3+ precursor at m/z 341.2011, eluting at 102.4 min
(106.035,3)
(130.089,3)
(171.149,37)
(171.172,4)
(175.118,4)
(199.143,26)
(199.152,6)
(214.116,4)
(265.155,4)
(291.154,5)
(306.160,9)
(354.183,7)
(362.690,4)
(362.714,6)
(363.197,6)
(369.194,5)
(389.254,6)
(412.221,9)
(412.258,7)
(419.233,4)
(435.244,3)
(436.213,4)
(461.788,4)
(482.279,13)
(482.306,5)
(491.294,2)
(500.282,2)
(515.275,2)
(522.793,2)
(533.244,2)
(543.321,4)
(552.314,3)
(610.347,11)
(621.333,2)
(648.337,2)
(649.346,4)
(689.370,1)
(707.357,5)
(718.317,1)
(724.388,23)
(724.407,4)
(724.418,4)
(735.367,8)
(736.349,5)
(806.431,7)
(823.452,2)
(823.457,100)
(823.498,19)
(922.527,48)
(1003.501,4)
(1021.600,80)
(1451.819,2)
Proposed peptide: VVVNQLH(cam)R, probability 90%
Modified residues: carbamidomethylation on H7; Theoretical neutral mass: 1020.5829 Da; Share of listed intensity explained: 37%; Bond coverage: 7 of 7; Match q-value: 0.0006; Taxon: Helicobacter pylori; Neutral mass: 1020.581 Da
What each peak is:
m/z 175.12: y_1
m/z 369.19: y_2
m/z 482.28: y_3
m/z 610.35: y_4
m/z 724.39: y_5
m/z 362.69: y_5^2+
m/z 823.45: y_6
m/z 922.53: y_7
m/z 199.14: b_2
m/z 412.26: b_4
m/z 707.36: y_5-17
m/z 354.18: y_5-17^2+
m/z 806.43: y_6-17
m/z 171.15: a_2

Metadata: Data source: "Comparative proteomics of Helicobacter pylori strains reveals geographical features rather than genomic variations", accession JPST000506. Digestion of the proteins employed trypsin.